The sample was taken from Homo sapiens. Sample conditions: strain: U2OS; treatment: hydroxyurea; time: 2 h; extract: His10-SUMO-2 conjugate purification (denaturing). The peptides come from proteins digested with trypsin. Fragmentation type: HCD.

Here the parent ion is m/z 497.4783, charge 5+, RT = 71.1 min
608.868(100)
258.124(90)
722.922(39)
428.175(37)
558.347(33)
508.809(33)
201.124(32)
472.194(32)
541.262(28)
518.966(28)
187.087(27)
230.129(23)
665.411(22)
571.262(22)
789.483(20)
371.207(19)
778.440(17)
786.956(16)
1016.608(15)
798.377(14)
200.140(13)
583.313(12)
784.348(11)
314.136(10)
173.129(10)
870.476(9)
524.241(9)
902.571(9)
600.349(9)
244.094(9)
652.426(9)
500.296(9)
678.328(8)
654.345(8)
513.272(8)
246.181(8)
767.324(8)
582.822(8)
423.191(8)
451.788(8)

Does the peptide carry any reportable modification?
Negative.

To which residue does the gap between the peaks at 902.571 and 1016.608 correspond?
The step is 114.037; asparagine (N) has residue mass 114.043 and matches it.

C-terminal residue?
K (lysine).

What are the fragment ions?
y2 +VK: 246.181
y5 +RLH: 652.426
y6 +H: 789.483
y7 +I: 902.571
y7^2: 451.788
y8 +N: 1016.608
y8^2: 508.809
y9^2 +V: 558.347
y10^2 +T: 608.868
y11^2 +I: 665.411
y12^2 +D: 722.922
y13^2 +Q: 786.956
b2 +AW: 258.124
b3 +I: 371.207
b7: 798.377
y8-NH3^2: 500.296
y10-NH3^2: 600.349
y13-NH3^2: 778.440
a2: 230.129
int(TV-CO): 173.129
int(TV): 201.124
int(EN): 244.094
int(PSE): 314.136
int(PSEN): 428.175
int(PSENI): 541.262

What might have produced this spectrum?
{"AWIPSENIQDITVNIHRLHVK": "very strong, 99%"}